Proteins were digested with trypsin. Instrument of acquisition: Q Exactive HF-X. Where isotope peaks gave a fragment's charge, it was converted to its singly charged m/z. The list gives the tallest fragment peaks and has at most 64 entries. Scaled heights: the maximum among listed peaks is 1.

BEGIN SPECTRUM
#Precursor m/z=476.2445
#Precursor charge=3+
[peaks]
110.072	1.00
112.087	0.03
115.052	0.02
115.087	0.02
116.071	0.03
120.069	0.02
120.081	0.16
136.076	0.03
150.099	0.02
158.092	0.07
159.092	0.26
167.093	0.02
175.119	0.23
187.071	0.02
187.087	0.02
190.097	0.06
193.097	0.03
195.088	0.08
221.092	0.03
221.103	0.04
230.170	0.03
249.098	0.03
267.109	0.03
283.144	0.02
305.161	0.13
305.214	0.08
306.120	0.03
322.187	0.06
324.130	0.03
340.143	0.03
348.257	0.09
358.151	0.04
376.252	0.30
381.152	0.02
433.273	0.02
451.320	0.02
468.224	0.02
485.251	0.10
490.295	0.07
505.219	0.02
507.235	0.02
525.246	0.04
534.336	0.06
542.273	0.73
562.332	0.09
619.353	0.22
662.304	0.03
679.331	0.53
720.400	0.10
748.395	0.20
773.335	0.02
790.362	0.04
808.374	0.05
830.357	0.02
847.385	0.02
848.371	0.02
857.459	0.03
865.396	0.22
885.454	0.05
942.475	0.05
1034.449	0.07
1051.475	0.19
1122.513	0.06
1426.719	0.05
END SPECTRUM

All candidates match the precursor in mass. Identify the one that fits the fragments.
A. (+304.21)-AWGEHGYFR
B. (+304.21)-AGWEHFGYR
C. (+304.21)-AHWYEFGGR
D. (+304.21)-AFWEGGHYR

A; (+304.21)-AWGEHGYFR.

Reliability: very high, 99%
Assignments: y1 = 175.119, y2 = 322.187, y3 = 485.251, y4 = 542.273, y5 = 679.331, y6 = 808.374, y7 = 865.396, y8 = 1051.475, b1 = 376.252, b2 = 562.332, b3 = 619.353, b4 = 748.395, b5 = 885.454, b6 = 942.475, y1-NH3 = 158.092, y2-NH3 = 305.161, y3-NH3 = 468.224, y4-NH3 = 525.246, y5-NH3 = 662.304, y6-H2O = 790.362, y7-H2O = 847.385, y7-NH3 = 848.371, y8-NH3 = 1034.449, a1 = 348.257, a2 = 534.336, a4 = 720.400, a5 = 857.459, prec = 1426.719, internal HG-CO = 167.093, internal GE = 187.071, internal GY-CO = 193.097, internal HG = 195.088, internal GY = 221.092, internal EH-H2O = 249.098, internal EH = 267.109, internal GEH-H2O = 306.120, internal GEH = 324.130, internal HGY = 358.151, internal GEHG = 381.152, internal HGYF = 505.219, imm H = 110.072, imm R-NH3 = 112.087, imm F = 120.081, imm Y = 136.076, imm W = 159.092, whole tag = 305.214